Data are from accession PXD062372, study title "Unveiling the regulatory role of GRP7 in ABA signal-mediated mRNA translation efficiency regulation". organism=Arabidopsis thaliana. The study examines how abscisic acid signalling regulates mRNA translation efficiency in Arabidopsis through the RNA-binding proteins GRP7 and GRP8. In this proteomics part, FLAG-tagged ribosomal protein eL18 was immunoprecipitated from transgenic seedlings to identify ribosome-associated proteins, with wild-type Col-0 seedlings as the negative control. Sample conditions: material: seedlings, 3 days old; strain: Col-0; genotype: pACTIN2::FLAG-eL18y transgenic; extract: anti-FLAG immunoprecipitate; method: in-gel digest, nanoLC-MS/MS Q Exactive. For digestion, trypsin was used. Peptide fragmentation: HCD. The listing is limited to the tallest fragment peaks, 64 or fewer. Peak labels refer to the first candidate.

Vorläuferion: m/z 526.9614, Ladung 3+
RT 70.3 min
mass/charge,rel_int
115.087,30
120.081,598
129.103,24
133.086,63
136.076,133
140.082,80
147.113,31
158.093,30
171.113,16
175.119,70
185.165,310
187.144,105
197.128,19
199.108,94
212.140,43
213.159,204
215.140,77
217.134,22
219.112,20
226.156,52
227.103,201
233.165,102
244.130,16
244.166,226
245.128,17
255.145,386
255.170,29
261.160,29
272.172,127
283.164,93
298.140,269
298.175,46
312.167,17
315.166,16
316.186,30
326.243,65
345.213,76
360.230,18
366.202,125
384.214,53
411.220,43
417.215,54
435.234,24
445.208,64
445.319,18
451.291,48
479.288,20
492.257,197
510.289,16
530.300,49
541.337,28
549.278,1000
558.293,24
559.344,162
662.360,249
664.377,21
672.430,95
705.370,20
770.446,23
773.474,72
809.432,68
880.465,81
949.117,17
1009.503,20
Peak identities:
ion	m/z
y1	175.12
y2	272.17
y3	435.23
y4	492.26
y5	549.28
y6	662.36
y7	809.43
y8	880.47
y9	1009.50
b2	213.16
b3	326.24
b7	770.45
y1-NH3	158.09
y2-NH3	255.15
a2	185.17
int(IG)	171.11
int(PE-CO)	199.11
int(FP-CO)	217.13
int(AF)	219.11
int(PE)	227.10
int(LF-CO)	233.17
int(FP)	245.13
int(LF)	261.16
int(PEA)	298.14
int(VLF)	360.23
int(FPEA)	445.21
int(PEAFI)	558.29
imm. F	120.08
imm. Y	136.08
Matches:
1. LVLFPEAFIGGYPR: high, 99%
Mods: none
Chemical formula: C78H115N17O18
Monoisotopic mass: 1577.8606 Da
Mass error: +1.1 ppm
Intensity explained: 70%
Cleavages seen: 11 of 13
Neutral mass: 1577.862 Da
Residues whose order the peaks leave open: L1-V2, F4-P5